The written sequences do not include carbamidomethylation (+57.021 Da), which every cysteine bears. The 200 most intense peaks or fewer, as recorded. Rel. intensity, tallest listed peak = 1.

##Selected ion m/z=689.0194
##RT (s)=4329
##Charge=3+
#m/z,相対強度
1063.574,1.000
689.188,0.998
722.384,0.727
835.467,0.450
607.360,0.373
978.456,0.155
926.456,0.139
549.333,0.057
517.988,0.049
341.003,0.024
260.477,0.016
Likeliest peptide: TDDTIQQTVEVIDFLTAR, 60%
Fragment matches: [(607.360, "y5+"), (722.384, "y6+"), (835.467, "y7+"), (1063.574, "y9+")]

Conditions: The protease here was trypsin. Acquisition instrument: Q Exactive.